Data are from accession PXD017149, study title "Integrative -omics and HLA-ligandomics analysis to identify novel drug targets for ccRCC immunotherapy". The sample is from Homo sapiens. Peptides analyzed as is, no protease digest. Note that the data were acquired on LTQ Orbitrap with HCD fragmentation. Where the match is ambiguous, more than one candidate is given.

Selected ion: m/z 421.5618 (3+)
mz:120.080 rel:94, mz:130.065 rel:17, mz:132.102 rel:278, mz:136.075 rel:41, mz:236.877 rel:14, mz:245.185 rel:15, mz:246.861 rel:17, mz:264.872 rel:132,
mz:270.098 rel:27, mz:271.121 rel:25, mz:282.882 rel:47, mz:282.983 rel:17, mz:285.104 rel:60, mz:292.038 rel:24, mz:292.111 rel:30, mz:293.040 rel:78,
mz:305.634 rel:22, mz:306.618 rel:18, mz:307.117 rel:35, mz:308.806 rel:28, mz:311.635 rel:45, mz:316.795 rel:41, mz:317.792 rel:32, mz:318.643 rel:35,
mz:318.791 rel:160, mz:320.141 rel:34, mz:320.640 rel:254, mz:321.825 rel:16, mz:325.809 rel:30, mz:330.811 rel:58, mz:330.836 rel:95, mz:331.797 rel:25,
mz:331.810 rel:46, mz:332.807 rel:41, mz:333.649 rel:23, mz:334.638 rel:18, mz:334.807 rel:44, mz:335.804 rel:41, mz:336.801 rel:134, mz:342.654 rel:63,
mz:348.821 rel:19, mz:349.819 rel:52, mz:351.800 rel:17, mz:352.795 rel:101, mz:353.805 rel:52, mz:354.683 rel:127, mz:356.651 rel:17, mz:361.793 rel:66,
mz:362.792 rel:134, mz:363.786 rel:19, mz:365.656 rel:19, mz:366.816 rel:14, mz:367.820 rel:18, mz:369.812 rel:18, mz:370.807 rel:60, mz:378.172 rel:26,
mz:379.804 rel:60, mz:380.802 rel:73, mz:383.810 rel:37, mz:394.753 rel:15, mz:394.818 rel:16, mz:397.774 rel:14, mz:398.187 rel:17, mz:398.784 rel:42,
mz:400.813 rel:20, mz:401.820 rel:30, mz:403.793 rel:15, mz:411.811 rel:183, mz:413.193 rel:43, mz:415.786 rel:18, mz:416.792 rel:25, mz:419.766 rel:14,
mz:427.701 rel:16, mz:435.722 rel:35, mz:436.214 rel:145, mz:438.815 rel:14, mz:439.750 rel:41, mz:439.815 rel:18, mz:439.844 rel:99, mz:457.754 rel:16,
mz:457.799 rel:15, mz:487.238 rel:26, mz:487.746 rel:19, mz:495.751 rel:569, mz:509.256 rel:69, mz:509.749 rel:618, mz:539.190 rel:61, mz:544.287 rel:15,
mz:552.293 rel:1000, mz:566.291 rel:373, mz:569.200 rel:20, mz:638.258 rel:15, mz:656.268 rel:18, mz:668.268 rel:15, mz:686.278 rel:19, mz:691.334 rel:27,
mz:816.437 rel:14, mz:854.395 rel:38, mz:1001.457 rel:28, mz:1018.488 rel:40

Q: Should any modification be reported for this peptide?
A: No.

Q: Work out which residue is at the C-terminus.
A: Leucine or isoleucine, L/I.

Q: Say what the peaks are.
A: 132.102 -> y1 +L, 245.185 -> y2 +L, 354.683 -> b5^2, 436.214 -> b6^2 +Y, 1018.488 -> b7 +F, 509.749 -> b7^2, 566.291 -> b8^2 +L, 271.121 -> b2-NH3, 691.334 -> b5-NH3, 854.395 -> b6-NH3, 427.701 -> b6-NH3^2, 1001.457 -> b7-NH3, 120.080 -> imm. F, 136.075 -> imm. Y

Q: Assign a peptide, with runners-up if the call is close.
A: MRTYRYFLL (almost certain)

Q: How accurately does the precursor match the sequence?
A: Using the theoretical m/z of 421.5620, one obtains an error of -0.5 ppm.